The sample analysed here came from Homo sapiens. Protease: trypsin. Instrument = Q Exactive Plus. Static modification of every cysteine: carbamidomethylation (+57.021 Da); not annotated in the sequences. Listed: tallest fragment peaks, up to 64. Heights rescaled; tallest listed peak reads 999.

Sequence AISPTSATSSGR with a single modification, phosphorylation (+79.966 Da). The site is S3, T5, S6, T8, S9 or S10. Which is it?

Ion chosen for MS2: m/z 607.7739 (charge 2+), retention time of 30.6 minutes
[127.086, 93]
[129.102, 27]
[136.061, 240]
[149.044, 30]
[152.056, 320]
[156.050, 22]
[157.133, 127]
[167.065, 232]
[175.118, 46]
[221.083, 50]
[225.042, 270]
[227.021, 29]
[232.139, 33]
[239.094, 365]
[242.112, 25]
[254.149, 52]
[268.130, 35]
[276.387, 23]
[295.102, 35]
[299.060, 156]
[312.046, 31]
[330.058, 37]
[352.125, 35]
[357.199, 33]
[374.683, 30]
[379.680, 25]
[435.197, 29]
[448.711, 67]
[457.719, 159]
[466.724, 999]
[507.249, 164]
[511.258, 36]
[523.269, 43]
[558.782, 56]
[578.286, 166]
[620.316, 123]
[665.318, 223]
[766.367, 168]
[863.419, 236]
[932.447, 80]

The ion evidence from b3 at 352.125, y8 at 766.367 and y9 at 863.419 matches a modified S3 and not a modification on T5. A fit to y7 at 665.318, y8 at 766.367 and y9 at 863.419 is obtained with S3 and not with S6. Fits S3, not T8: y7 at 665.318, y8 at 766.367 and y9 at 863.419. The site of modification is S3; the peptide is AIS[Phospho]PTSATSSGR.

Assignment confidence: firm, 99%
Marked peaks:
y10-H3PO4^2	466.724
y9	863.419
y7	665.318
y8	766.367
y6	578.286
y5	507.249
a2	157.133
precursor-H3PO4^2	558.782
b3-H3PO4	254.149
y1	175.118
y11-H3PO4^2	523.269
b3	352.125
y2	232.139
y8-H2O^2	374.683